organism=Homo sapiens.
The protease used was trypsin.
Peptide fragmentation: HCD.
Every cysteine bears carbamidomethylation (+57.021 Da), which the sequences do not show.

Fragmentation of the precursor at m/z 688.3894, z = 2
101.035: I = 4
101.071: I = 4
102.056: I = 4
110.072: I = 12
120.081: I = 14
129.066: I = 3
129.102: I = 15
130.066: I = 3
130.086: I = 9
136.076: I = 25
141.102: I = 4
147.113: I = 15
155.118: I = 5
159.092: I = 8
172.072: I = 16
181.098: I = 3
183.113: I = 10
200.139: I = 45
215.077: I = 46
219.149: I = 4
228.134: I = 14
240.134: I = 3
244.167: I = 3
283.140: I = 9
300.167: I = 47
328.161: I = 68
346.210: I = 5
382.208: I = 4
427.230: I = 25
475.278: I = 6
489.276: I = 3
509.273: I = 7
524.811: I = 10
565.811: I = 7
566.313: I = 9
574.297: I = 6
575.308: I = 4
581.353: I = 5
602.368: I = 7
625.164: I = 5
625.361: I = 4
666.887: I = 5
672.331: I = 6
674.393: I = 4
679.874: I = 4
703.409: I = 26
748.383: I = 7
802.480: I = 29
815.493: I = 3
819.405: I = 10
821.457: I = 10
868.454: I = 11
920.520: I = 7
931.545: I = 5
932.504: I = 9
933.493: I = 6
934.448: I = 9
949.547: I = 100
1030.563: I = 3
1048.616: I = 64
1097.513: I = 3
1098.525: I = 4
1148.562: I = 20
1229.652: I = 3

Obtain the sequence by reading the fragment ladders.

With a charge of 2+, the precursor at m/z 688.3894 amounts to 1374.764 Da as a neutral molecule.

The y ladder begins at 19.018 (water plus a proton) and is read from the C-terminus:
y1 147.113: +128.095 = K
y? 489.276: +342.163 = tentatively R + W, order unknown
y? 602.368: +113.092 = L/I
y? 703.409: +101.041 = T
y? 802.480: +99.071 = V
y? 949.547: +147.067 = F
y? 1048.616: +99.069 = V
From the end of the y ladder to the whole peptide (MH+): 327.16 = a stretch that the mass alone does not identify

b ladder, starting at 1.007 for a proton, read from the N-terminus:
b1 101.035: +100.028 = G with the terminal +43.01
b2 215.077: +114.042 = N
b3 328.161: +113.084 = L/I
b4 427.230: +99.069 = V
b5 574.297: +147.067 = F

Together the steps give [+43.0058]-GNLVFVTL[gap 342.163]K, with each open stretch written as its mass. L stands for leucine or isoleucine, which have the same mass.

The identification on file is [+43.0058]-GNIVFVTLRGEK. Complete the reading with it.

RGE accounts for the 342.163 gap (calc. 342.165).
The peptide's calculated mass is 1374.762 Da.

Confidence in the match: very strong
Peak labels: y8 = 949.547; b3 = 328.161; y9 = 1048.616; a3 = 300.167; b2 = 215.077; int. NI-CO = 200.139; y7 = 802.480; y6 = 703.409; b4 = 427.230; y1-H2O = 129.102; y1 = 147.113; immonium F = 120.081; int. NI = 228.134; y9 2+ = 524.811; y1-NH3 = 130.086; y5 = 602.368; b5 = 574.297; y8 2+ = 475.278; y10 2+ = 581.353; int. VFV = 346.210; b1 = 101.035; immonium E = 102.056; prec-NH3 2+ = 679.874; y4 = 489.276